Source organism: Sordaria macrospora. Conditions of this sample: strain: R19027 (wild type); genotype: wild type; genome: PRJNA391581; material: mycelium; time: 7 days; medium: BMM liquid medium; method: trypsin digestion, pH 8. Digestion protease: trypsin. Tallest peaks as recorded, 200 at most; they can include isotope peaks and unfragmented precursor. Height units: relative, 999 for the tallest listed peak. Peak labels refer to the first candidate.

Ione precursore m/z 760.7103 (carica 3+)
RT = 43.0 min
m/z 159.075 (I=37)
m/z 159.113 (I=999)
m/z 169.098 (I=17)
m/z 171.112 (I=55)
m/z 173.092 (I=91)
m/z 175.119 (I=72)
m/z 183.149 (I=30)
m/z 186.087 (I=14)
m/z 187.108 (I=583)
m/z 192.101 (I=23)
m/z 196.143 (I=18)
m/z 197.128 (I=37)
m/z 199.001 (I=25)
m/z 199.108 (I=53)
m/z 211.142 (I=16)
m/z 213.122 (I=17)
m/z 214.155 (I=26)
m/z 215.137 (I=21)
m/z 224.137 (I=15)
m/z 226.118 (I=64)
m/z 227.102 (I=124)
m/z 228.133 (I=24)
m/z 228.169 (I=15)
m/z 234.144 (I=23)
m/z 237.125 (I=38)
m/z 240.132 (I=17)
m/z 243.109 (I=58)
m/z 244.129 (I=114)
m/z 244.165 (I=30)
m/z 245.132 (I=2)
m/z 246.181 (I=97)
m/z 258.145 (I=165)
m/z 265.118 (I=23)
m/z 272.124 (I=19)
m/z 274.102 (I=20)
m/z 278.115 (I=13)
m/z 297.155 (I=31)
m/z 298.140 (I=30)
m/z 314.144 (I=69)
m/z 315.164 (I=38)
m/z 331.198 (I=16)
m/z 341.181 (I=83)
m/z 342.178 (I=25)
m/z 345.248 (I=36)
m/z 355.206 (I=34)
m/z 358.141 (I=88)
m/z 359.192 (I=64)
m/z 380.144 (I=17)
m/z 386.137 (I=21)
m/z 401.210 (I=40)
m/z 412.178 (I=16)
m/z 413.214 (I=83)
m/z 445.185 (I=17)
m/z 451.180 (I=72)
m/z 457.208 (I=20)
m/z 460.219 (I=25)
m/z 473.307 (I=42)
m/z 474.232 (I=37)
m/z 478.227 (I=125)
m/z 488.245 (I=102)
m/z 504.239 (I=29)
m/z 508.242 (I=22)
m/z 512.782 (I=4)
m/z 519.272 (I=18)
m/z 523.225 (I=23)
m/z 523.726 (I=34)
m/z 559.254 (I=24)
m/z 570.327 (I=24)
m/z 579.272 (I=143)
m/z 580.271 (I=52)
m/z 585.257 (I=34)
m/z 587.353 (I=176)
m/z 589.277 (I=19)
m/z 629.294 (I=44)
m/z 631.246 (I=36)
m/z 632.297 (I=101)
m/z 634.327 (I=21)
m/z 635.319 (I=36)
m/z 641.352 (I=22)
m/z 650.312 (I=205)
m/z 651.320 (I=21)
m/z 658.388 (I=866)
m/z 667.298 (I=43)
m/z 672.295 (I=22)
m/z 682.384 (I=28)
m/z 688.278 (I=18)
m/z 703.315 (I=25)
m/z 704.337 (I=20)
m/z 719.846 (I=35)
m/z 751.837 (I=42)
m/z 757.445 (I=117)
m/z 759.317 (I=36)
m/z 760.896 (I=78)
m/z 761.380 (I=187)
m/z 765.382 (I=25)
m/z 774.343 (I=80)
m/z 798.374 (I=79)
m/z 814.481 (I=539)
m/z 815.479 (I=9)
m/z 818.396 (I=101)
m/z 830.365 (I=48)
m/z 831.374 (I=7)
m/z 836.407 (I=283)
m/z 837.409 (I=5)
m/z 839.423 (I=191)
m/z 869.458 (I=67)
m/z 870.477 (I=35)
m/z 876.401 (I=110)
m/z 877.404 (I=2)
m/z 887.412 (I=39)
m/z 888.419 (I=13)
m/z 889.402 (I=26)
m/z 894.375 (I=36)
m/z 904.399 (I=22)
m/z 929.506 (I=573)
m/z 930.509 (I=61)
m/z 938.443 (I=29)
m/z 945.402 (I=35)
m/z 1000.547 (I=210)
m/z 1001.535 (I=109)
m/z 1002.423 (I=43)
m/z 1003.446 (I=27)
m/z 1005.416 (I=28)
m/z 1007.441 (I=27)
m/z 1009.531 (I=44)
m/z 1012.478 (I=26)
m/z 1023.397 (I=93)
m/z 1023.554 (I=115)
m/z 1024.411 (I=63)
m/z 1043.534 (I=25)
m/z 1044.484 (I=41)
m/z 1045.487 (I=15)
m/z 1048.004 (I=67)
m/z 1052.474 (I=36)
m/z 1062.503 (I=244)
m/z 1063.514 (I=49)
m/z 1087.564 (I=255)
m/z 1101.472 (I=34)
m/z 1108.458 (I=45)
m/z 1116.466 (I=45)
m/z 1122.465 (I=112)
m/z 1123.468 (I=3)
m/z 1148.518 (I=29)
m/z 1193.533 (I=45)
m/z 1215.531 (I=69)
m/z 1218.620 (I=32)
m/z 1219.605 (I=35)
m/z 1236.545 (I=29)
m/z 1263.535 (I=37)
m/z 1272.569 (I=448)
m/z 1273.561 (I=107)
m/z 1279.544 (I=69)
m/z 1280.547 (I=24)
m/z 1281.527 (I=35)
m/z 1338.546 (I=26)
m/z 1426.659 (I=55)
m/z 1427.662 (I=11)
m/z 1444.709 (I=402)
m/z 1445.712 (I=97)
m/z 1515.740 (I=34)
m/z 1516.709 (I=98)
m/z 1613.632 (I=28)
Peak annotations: y(2) (246.181); y(3) (345.248); y(4) (473.307); y(5) (587.353); y(6) (658.388); y(7) (757.445); y(8) (814.481); y(9) (929.506); y(10) (1000.547); y(11) (1087.564); y(12) (1218.620); y(14) (1444.709); y(15) (1515.740); b(2) (187.108); b(3) (258.145); b(4) (359.192); b(7) (765.382); b(8) (836.407); b(10) (1062.503); b(11) (1193.533); b(18)^2+ (904.399); y(2)-H2O (228.169); y(5)-NH3 (570.327); y(6)-NH3 (641.352); b(2)-H2O (169.098); b(3)-H2O (240.132); b(4)-H2O (341.181); b(5)-H2O (504.239); b(8)-H2O (818.396); b(10)-H2O (1044.484); b(12)-NH3 (1263.535); b(13)-H2O^2+ (667.298); a(2) (159.113); a(4) (331.198); internal-SA (159.075); internal-VA (171.112); internal-AT (173.092); internal-AN (186.087); internal-PE-CO (199.108); internal-PE (227.102); internal-QV (228.133); internal-TY-CO (237.125); internal-NQ (243.109); internal-DK (244.129); internal-TY (265.118); internal-DGV (272.124); internal-SAD (274.102); internal-APE (298.140); internal-ANQ (314.144); internal-DKA (315.164); internal-NQV (342.178); internal-PEM (358.141); internal-TYD (380.144); internal-VANQ (413.214); internal-ATYD (451.180); internal-YDKA (478.227); internal-TYDK (508.242); internal-DK 13C (245.132); y(8) 13C (815.479); b(8) 13C (837.409); y(9) 13C (930.509); b(10)-H2O 13C (1045.487); b(10) 13C (1063.514); y(14) 13C (1445.712)
Possible identities:
#1 SVATYDKAPEMSADGVANQVVK: very high, 99%
Modifications: none
Elemental formula: C97H158N26O35S
Calculated monoisotopic mass: 2279.1104 Da
Bond coverage: 16 of 21
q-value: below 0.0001
Source protein: 2,3-bisphosphoglycerate-independent phosphoglycerate mutase (SMACR_03693, A0A8S9A4J1)
Protein's organism: Sordaria macrospora
Stretches of unproven order: S1-V2, Y5-K7, P9-E10, V21-K22